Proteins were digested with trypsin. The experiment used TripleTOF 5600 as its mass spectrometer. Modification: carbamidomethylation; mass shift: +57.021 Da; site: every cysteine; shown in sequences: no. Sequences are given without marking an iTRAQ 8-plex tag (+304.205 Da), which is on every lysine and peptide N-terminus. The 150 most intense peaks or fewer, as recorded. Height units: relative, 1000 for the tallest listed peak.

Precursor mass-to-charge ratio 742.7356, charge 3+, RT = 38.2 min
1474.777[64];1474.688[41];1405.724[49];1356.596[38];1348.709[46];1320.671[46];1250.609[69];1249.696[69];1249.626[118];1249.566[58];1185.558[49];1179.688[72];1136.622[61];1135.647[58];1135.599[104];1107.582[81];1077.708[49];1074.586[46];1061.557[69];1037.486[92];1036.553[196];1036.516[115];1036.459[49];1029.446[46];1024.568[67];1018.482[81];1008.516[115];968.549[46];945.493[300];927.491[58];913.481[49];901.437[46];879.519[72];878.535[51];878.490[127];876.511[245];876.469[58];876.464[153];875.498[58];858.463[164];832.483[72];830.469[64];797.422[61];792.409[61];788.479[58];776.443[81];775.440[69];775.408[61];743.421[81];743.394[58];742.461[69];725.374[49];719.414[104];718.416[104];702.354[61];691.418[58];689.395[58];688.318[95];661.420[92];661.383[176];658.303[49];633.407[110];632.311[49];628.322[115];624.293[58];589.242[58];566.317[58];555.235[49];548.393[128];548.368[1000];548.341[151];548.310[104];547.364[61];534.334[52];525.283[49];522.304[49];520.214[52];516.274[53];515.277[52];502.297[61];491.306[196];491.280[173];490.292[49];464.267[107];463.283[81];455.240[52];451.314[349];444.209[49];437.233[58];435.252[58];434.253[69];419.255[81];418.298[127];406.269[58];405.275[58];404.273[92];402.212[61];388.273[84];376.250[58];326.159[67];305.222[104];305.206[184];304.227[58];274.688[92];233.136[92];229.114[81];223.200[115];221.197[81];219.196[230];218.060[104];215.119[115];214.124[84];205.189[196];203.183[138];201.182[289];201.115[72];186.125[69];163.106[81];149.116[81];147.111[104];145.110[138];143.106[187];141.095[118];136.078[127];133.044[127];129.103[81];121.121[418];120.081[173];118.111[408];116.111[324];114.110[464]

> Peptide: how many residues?
It contains 15 residues.

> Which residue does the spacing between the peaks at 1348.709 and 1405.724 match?
With a residue mass of 57.021, glycine (G) matches the gap of 57.015.

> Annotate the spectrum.
mz,ion
451.314,y1
548.368,y2
274.688,y2^2+
878.490,y5
548.310,b2
718.416,b4
775.440,b5
1036.516,b7
1249.626,b9
1348.709,b10
1405.724,b11
1074.586,y7-NH3
858.463,b6-H2O
633.407,a3
1008.516,a7
133.044,imm. C(cam)
114.110,reporter
116.111,reporter
118.111,reporter
121.121,reporter

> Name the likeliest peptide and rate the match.
WGLGGTCVNVGCIPK (prob. 0.99)

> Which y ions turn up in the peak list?
y1, y2 and y5.